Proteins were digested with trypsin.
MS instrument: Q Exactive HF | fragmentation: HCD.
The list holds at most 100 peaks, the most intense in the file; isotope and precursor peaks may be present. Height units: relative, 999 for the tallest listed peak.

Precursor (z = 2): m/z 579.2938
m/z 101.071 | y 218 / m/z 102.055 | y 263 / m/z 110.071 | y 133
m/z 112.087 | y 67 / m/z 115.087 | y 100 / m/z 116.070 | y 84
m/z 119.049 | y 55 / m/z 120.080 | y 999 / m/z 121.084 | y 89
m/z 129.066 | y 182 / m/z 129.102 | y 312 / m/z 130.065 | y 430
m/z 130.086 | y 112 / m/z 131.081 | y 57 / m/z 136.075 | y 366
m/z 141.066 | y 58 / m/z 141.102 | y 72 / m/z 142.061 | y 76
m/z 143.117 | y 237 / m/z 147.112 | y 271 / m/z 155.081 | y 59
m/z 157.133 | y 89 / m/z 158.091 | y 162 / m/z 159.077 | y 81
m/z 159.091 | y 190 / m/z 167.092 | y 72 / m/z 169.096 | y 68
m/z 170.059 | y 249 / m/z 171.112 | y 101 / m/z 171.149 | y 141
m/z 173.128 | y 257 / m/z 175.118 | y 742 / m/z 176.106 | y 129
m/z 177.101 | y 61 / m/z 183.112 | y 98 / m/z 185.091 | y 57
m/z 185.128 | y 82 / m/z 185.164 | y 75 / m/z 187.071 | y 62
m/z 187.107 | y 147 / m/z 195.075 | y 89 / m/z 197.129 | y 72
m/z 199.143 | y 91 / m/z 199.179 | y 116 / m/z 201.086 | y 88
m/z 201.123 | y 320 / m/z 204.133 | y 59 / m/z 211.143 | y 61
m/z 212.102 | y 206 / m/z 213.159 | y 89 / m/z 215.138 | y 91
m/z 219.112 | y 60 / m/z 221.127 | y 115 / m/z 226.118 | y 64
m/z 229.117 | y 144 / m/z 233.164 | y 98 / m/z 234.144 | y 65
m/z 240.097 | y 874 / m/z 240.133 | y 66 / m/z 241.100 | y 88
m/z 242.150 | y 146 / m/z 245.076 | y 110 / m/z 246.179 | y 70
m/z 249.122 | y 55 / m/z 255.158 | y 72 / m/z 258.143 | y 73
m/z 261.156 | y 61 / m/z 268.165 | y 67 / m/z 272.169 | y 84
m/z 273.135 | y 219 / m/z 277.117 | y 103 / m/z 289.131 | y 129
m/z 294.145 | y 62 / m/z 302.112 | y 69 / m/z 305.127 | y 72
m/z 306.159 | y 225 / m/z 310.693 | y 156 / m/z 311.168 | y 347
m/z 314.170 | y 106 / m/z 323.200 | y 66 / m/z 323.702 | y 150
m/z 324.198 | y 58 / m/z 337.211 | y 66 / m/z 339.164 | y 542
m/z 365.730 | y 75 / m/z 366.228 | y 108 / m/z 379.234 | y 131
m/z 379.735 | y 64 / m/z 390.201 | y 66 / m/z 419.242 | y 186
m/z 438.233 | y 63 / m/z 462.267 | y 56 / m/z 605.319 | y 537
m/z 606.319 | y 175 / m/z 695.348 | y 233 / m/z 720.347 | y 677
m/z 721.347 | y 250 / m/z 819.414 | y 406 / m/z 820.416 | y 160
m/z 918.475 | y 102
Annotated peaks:
| m/z | ion |
|---|---|
| 175.118 | y1 |
| 306.159 | y2 |
| 419.242 | y3 |
| 605.319 | y4 |
| 720.347 | y5 |
| 819.414 | y6 |
| 918.475 | y7 |
| 240.097 | b2 |
| 339.164 | b3 |
| 438.233 | b4 |
| 158.091 | y1-NH3 |
| 289.131 | y2-NH3 |
| 212.102 | a2 |
| 311.168 | a3 |
| 314.170 | int(VVD) |
| 101.071 | Imm-Q |
| 112.087 | Imm-R-NH3 |
| 159.091 | Imm-W |
| 241.100 | b2 13C |
| 606.319 | y4 13C |
| 721.347 | y5 13C |
| 820.416 | y6 13C |
Proposed peptide: (-17.03)-QQVVDWLMR
Confidence: almost certain
Could also be: -
PTMs: cyclisation to pyroglutamate on the N-terminus; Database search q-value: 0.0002; Observed mass: 1156.573 Da; Order taken from the database: Q1-Q2